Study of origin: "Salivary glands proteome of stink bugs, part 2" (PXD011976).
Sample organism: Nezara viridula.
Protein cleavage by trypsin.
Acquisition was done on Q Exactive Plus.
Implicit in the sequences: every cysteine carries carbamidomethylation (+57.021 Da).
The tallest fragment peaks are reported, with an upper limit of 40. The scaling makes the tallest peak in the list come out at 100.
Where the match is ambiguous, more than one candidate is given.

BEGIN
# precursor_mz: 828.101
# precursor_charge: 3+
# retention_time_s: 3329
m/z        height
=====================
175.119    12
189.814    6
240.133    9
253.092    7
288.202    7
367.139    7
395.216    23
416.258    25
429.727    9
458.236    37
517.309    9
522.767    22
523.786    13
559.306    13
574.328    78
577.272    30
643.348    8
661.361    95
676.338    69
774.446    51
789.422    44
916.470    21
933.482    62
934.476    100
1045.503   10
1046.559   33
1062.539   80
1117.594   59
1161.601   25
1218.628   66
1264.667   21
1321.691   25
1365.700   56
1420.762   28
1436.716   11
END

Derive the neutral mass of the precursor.
Computed: 2481.281 Da. Method: (m/z − 1.00728) × 3.

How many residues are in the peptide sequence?
24 residues long.

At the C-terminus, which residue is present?
R, that is, arginine.

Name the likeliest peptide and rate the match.
HDNPLVLSGLAFGVQCLSGTGALR
Chance of being right: 99%

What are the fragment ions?
175.119: y1+
288.202: y2+
416.258: y4+
517.309: y5+
574.328: y6+
661.361: y7+
774.446: y8+
934.476: y9+
1062.539: y10+
1161.601: y11+
1218.628: y12+
1365.700: y13+
1436.716: y14+
253.092: b2+
367.139: b3+
577.272: b5+
676.338: b6+
789.422: b7+
395.216: b7++
933.482: b9+
1046.559: b10+
523.786: b10++
1117.594: b11+
559.306: b11++
1264.667: b12+
1321.691: b13+
1420.762: b14+
643.348: y7-H2O+
1045.503: y10-NH3+
522.767: y10-H2O++
429.727: b8-H2O++
458.236: b9-H2O++

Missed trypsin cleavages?
None were missed.